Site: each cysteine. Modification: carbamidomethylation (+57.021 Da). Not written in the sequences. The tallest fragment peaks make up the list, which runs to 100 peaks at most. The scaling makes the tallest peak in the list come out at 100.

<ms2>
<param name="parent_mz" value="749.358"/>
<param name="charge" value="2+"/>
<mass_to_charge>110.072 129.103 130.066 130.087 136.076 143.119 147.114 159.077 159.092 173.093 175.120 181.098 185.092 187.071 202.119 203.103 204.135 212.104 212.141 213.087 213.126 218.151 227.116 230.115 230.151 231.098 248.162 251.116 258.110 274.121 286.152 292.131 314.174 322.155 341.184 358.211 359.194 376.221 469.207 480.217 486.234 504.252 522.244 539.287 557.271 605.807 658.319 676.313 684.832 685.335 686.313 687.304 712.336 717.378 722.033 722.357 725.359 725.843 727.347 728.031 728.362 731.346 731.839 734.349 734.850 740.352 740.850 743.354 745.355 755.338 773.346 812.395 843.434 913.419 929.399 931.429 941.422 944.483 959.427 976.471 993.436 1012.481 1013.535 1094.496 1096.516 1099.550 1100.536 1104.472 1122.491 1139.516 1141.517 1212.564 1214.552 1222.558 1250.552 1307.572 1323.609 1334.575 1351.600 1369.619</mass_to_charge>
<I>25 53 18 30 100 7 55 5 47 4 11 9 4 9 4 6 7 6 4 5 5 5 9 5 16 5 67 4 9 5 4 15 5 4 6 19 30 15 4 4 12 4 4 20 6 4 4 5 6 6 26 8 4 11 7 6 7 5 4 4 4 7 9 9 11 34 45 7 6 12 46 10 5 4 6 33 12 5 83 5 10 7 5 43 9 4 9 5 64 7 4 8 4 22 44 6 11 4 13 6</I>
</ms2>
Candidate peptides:
1. [Acetyl]-SRAEAESWYQTK, 80%
Labelled peaks: 147.114 -> y1 | 248.162 -> y2 | 376.221 -> y3 | 539.287 -> y4 | 725.359 -> y5 | 812.395 -> y6 | 1012.481 -> y8 | 1141.517 -> y9 | 1212.564 -> y10 | 684.832 -> y11++ | 286.152 -> b2 | 486.234 -> b4 | 557.271 -> b5 | 686.313 -> b6 | 773.346 -> b7 | 959.427 -> b8 | 480.217 -> b8++ | 1122.491 -> b9 | 1250.552 -> b10 | 1351.600 -> b11 | 129.103 -> y1-H2O | 130.087 -> y1-NH3 | 230.151 -> y2-H2O | 358.211 -> y3-H2O | 359.194 -> y3-NH3 | 469.207 -> b4-NH3 | 755.338 -> b7-H2O | 1104.472 -> b9-H2O | 1334.575 -> b11-NH3 | 658.319 -> a6 | 745.355 -> a7 | 931.429 -> a8 | 1094.496 -> a9 | 1222.558 -> a10 | 1323.609 -> a11 | 740.352 -> prec-H2O++ | 740.850 -> prec-NH3++ | 202.119 -> int QT-CO | 212.104 -> int QT-H2O | 230.115 -> int QT | 274.121 -> int SW | 292.131 -> int YQ | 136.076 -> imm. Y | 159.092 -> imm. W | 685.335 -> y11++ M+1

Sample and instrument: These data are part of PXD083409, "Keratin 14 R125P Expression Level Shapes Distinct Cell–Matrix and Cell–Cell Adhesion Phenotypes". The sample was prepared from Homo sapiens. Conditions of this sample: material: integrin adhesion complexes from keratinocytes; time: 72 h culture; extract: DTBP-crosslinked integrin adhesion complex isolation, in-gel trypsin digestion. Digestion enzyme: trypsin. Spectrometer: Q Exactive HF.